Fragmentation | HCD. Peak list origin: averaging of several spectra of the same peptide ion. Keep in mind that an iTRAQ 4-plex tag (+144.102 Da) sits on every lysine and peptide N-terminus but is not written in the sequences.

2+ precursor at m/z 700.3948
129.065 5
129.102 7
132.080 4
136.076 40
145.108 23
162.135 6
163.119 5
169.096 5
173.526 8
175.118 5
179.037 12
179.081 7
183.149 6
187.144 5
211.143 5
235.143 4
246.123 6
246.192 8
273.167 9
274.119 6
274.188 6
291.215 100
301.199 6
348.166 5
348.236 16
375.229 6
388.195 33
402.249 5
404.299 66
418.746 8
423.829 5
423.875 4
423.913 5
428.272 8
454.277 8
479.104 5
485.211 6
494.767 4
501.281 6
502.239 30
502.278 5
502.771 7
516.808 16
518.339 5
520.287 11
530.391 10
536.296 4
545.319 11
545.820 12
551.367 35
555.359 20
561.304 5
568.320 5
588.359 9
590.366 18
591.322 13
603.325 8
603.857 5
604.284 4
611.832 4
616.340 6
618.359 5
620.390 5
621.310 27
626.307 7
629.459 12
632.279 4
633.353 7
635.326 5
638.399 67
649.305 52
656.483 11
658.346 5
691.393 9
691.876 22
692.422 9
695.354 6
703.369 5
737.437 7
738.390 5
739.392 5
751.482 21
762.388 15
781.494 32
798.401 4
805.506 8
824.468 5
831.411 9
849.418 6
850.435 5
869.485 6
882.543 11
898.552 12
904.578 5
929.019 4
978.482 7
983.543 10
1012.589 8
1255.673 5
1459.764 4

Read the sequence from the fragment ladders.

With m/z 700.3948 and charge 2+, the precursor has a neutral mass of 1398.775 Da.

y ladder as read from the C-terminus, with water plus a proton (19.018) as the base:
y1 291.215: +272.197 = K(+144.10)
y2 404.299: +113.084 = L/I
y3 551.367: +147.068 = F
y4 638.399: +87.032 = S
y5 751.482: +113.083 = L/I
y6 898.552: +147.070 = F
y7 1012.589: +114.037 = N
End of the y ladder to MH+: 387.19 = a gap that fits D + Q, or E + N, or G + W, after taking off the terminal +144.10 (order open)

b series from the N-terminal end, starting value H+ (1.007):
b1 273.167: +272.160 = Q with the terminal +144.10
b2 388.195: +115.028 = D
b3 502.239: +114.044 = N
b4 649.305: +147.066 = F
b5 762.388: +113.083 = L/I
b6 849.418: +87.030 = S
Final b -> MH+ less water: 532.35 = residues left unassigned

The assignment is QDNFLSFLK, and calculation gives its mass as 1398.775 Da. The masses do not tell L from I, so that choice is not read from the ladders.

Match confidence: 99%
Fragment annotation: 291.215 is y1; 638.399 is y4; 404.299 is y2; 649.305 is b4; 551.367 is y3; 388.195 is b2; 502.239 is b3; 621.310 is a4; 145.108 is tag ion; 691.876 is p-NH3^2+; 751.482 is y5; 762.388 is b5; 898.552 is y6; 831.411 is b6-H2O; 273.167 is b1; 691.393 is p-H2O^2+; 1012.589 is y7; 978.482 is b7-H2O; 485.211 is b3-NH3; 274.188 is y1-NH3; 849.418 is b6; 620.390 is y4-H2O; 850.435 is b6 isotope; 632.279 is b4-NH3